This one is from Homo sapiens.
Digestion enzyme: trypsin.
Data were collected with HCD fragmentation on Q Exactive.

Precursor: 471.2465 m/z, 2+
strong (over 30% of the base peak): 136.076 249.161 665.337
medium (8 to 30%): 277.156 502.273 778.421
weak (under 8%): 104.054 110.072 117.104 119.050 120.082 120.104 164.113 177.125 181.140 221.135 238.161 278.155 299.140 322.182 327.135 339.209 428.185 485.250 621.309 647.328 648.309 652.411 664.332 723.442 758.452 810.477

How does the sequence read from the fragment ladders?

The precursor, m/z 471.2465 with charge state 2+, has neutral mass 940.478 Da.

In the y series, reading runs from the C-terminus and begins at water plus a proton (19.018):
y1 181.140: +162.122 = R(+6.02)
y2 238.161: +57.021 = G
y3 339.209: +101.048 = T
y4 502.273: +163.064 = Y
y5 665.337: +163.064 = Y
y6 778.421: +113.084 = L/I
Subtracting the last y ion from MH+: 163.06 = Y

Spectrum assigned to YLYYTGR(+6) (calc. 940.475 Da). Telling L from I takes more than these masses.

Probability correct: 0.99
Peak assignments: Y immonium 136.076; y5 665.337; a2 249.161; y4 502.273; y6 778.421; b2 277.156; y3 339.209; y1 181.140; int. YY-CO 299.140; y3-NH3 322.182; int. YY 327.135; y1-NH3 164.113; y5-NH3 648.309; y2-NH3 221.135; y2 238.161; y4-NH3 485.250; int. YYT 428.185; y5-H2O 647.328